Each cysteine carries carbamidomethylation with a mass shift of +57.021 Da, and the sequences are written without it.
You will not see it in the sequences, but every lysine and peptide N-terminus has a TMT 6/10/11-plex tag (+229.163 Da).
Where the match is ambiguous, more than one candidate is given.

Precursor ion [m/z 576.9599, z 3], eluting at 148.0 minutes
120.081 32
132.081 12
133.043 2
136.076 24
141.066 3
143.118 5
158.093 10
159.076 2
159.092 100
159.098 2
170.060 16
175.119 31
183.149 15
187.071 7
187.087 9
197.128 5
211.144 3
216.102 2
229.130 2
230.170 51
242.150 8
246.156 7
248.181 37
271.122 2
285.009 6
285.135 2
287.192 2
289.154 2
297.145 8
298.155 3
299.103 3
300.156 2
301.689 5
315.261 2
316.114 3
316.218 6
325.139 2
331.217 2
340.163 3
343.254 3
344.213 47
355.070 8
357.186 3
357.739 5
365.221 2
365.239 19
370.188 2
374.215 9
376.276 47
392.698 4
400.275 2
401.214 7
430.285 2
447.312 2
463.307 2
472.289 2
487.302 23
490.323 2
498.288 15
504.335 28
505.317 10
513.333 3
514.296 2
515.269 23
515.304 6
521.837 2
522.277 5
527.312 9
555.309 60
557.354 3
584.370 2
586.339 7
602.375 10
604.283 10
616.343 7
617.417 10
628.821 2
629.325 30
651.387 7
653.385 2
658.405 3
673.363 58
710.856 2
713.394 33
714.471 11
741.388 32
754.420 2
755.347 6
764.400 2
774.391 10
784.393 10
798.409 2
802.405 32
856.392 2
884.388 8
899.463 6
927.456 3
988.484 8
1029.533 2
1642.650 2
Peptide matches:
1) NPGGWWEGELQAR (confidence 0.99)
Mods: only the fixed ones
Formula: C75[13C]4H114N21[15N]O22
Matched intensity: 52%
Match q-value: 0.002
Organism: Homo sapiens
Order not shown by the fragments: P2-G3
Fragment assignments: y_1-NH3 (158.093), int(EG-CO) (159.076), immonium W (159.092), y_1 (175.119), int(EG) (187.071), y_2-NH3 (229.130), cleaved tag (230.170), int(LQ) (242.150), y_2 (246.156), int(GEL) (300.156), int(EGE) (316.114), a_1 (316.218), b_1 (344.213), y_3-NH3 (357.186), y_3 (374.215), y_7-H2O 2+ (392.698), y_4 (487.302), b_3 (498.288), a_4 (527.312), b_4 (555.309), y_5 (616.343), y_6 (673.363), a_5 (713.394), b_5 (741.388), y_7-H2O (784.393), y_7 (802.405), y_8 (988.484)

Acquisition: Species of origin: Homo sapiens. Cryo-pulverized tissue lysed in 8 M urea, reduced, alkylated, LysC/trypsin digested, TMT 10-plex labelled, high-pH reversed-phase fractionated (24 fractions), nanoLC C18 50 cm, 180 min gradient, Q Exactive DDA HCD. Experimental condition: material: lung tissue; clinical group: never-smoker lung adenocarcinoma without EGFR or ALK alteration; extract: tryptic peptides, high-pH reversed-phase fraction, global proteome; fraction: 10. Digestion was done with trypsin. Spectra were acquired by HCD fragmentation; the instrument was Q Exactive.